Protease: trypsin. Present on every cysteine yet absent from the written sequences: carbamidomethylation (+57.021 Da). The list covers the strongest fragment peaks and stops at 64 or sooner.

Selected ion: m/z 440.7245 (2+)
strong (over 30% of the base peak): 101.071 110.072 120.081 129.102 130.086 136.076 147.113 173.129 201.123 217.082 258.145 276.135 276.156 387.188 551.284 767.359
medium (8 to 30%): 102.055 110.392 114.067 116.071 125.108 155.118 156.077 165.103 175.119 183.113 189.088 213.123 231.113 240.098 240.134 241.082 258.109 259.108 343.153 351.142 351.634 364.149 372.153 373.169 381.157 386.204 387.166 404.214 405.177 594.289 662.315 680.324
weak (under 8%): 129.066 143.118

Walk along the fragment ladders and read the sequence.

The 2+ precursor at m/z 440.7245 corresponds to a neutral mass of 879.434 Da.

From the C-terminus, the y series, with water plus one proton (19.018) as its origin:
y1 147.113: +128.095 = K
y2 276.156: +129.043 = E
y3 404.214: +128.058 = Q
y4 551.284: +147.070 = F
y5 680.324: +129.040 = E
y6 767.359: +87.035 = S
Subtract the last y ion from the whole peptide (MH+): 113.08 = L/I

The sequence assigned to this spectrum is LSEFQEK, and its computed mass is 879.434 Da. Telling L from I takes more than these masses.

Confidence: 99%
Identified fragments:
147.113: y1
276.156: y2
404.214: y3
551.284: y4
680.324: y5
767.359: y6
201.123: b2
129.102: y1-H2O
130.086: y1-NH3
258.145: y2-H2O
386.204: y3-H2O
387.188: y3-NH3
662.315: y5-H2O
183.113: b2-H2O
173.129: a2
189.088: internal-SE-CO
217.082: internal-SE
240.098: internal-QE-H2O
258.109: internal-QE
276.135: internal-FQ
364.149: internal-SEF
387.166: internal-EFQ-H2O
405.177: internal-EFQ
101.071: Imm-Q
102.055: Imm-E
120.081: Imm-F